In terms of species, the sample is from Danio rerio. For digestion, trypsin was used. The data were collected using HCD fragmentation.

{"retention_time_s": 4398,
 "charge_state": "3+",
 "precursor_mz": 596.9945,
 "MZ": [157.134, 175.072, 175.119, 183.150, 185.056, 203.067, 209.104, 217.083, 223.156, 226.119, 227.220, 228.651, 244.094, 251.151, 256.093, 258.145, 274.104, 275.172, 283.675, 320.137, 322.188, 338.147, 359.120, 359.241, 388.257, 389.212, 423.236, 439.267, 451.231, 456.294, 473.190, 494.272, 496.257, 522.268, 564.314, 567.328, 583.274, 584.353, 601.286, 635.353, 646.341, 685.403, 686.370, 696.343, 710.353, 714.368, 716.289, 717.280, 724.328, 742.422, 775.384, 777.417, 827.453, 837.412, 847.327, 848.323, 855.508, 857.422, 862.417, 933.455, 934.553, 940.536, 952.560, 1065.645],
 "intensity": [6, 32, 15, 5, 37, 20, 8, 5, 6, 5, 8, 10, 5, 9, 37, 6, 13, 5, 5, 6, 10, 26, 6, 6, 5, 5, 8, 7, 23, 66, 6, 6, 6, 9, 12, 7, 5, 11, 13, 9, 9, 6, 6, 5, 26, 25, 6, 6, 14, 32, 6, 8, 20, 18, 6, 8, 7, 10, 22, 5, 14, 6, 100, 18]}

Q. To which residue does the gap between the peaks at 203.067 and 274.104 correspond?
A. The difference is 71.037, which corresponds to alanine (A), residue mass 71.037.

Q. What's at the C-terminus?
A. Arginine [R].

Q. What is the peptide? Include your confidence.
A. DSAIEAHLPLGTQPALR 0.99

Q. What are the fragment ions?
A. 175.12 y(1), 359.24 y(3), 456.29 y(4), 228.65 y(4)++, 584.35 y(5), 685.40 y(6), 742.42 y(7), 855.51 y(8), 952.56 y(9), 1065.65 y(10), 203.07 b(2), 274.10 b(3), 724.33 b(7), 837.41 b(8), 439.27 y(4)-NH3, 567.33 y(5)-NH3, 934.55 y(9)-H2O, 185.06 b(2)-H2O, 256.09 b(3)-H2O, 175.07 a(2), 209.10 internal-AH, 223.16 internal-HL-CO, 226.12 internal-QP, 251.15 internal-HL, 320.14 internal-EAH-H2O, 322.19 internal-AHL, 338.15 internal-EAH, 451.23 internal-IEAH
Another precursor seems to contribute: KFGYVDFASEEELQK [z=3] - 275.17 y(2), 388.26 y(3), 496.26 b(4), 646.34 y(5), 710.35 b(6), 775.38 y(6), 857.42 b(7), 862.42 y(7), 933.46 y(8)